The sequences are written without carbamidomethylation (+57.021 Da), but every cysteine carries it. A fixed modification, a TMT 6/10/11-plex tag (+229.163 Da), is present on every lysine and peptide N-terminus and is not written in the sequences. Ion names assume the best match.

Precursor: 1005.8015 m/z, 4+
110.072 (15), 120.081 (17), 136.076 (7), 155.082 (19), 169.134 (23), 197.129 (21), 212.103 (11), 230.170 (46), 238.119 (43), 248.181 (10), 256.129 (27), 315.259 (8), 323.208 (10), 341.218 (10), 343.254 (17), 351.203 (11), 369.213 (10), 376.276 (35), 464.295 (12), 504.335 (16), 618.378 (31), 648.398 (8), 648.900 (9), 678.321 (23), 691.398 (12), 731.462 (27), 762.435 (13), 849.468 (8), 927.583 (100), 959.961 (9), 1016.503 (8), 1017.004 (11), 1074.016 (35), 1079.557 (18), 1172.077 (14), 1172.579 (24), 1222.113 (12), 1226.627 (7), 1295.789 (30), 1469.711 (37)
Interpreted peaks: 376.276 (y_1 +K); 504.335 (y_2 +Q); 618.378 (y_3 +N); 731.462 (y_4 +L); 927.583 (y_6 +PV); 464.295 (y_6++); 1295.789 (y_10); 648.398 (y_10++); 343.254 (b_1 +I); 691.398 (b_4 +FSN); 762.435 (b_5 +A); 849.468 (b_6 +S); 1079.557 (b_8 +TE); 1226.627 (b_9 +F); 1469.711 (b_12 +GAD); 959.961 (b_16++); 1016.503 (b_17++ +I); 1074.016 (b_18++ +D); 1172.077 (b_20++ +PV); 315.259 (a_1); 155.082 (internal PG); 169.134 (internal PV-CO); 197.129 (internal PV); 212.103 (internal PN); 238.119 (internal PGT-H2O); 256.129 (internal PGT); 369.213 (internal LPGT); 678.321 (internal PNTHID); 110.072 (imm H); 120.081 (imm F); 230.170 (intact tag); 648.900 (y_10++ M+1); 1017.004 (b_17++ M+1); 1172.579 (b_20++ M+1)
Leading candidate: IFSNASTEFGADPNTHIDPVVLGLPGTLPVLNQK (99%)
Modified residues: only the fixed ones | Formula: C177[13C]8H293N43[15N]2O54 | Calculated monoisotopic mass: 4019.1774 Da | Error: -0.1 ppm | Cleavages seen: 17 of 33 | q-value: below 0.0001

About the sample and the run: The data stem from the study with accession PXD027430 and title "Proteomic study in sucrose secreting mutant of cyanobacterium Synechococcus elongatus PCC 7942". Sample origin: Synechococcus elongatus PCC 7942 = FACHB-805. Conditions of this sample: strain: PCC 7942. Digestion of the proteins employed trypsin. Instrument = Q Exactive HF.